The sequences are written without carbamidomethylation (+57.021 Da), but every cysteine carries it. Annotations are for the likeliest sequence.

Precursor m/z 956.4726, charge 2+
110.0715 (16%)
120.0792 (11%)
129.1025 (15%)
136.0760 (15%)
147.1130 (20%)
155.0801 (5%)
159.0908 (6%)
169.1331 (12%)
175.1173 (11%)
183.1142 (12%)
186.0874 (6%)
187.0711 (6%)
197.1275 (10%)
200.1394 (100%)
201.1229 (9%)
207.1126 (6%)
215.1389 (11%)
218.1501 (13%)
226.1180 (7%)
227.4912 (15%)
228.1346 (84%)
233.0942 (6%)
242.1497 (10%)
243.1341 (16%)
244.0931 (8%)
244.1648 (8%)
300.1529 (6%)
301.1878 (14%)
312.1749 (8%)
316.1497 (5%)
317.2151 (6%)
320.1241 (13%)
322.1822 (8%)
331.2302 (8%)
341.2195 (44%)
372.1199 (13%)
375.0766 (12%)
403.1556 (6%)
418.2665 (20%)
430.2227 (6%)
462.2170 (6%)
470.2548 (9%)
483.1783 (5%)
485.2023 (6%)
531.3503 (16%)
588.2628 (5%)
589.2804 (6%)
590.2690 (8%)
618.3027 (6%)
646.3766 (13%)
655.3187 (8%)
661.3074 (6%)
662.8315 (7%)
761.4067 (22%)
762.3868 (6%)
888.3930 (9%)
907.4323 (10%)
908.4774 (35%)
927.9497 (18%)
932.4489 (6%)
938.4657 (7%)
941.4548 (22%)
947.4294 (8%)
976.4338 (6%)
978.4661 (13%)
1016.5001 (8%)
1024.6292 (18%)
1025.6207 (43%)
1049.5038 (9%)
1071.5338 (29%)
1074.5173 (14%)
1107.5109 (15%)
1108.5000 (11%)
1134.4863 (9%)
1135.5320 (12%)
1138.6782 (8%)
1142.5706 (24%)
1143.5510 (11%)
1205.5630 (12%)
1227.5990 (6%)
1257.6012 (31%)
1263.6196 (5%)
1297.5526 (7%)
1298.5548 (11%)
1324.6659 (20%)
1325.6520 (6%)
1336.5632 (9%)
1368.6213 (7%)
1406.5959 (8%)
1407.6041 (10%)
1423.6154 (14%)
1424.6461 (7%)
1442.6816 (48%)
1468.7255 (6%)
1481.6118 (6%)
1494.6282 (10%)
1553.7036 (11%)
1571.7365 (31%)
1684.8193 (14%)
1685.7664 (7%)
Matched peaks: 147.1130 y1 +K, 218.1501 y2 +A, 331.2302 y3 +L, 418.2665 y4 +S, 531.3503 y5 +L, 646.3766 y6 +D, 761.4067 y7 +N(+0.98), 908.4774 y8 +F, 1071.5338 y9 +Y, 1142.5706 y10 +A, 1257.6012 y11 +D, 1442.6816 y13 +GQ, 1571.7365 y14 +E, 1684.8193 y15 +L, 228.1346 b2 +NL, 341.2195 b3 +L, 470.2548 b4 +E, 129.1025 y1-H2O, 201.1229 y2-NH3, 1368.6213 y12-NH3, 1553.7036 y14-H2O, 200.1394 a2, 186.0874 int. GQ, 187.0711 int. EG, 215.1389 int. LE-CO, 243.1341 int. LE, 244.0931 int. QD, 316.1497 int. DLS, 120.0792 imm(F), 136.0760 imm(Y)
Top candidate: NLLEGQDAYFN(+0.98)DLSLAK
Assignment confidence: secure, 99%
Mods: deamidation on N11
Formula: C85H130N20O30
Calculated mass: 1910.9262 Da
Error: +2.3 ppm
Intensity explained: 50%
Bonds covered: 14 of 16
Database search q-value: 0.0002
Organism: Bos taurus
Observed mass: 1910.931 Da

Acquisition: The sample material stems from Bos taurus. Sample details: strain: Holstein; material: rumen epithelium. Peptides were generated by digestion with trypsin. The spectra come from Q Exactive HF, and fragmentation was by HCD.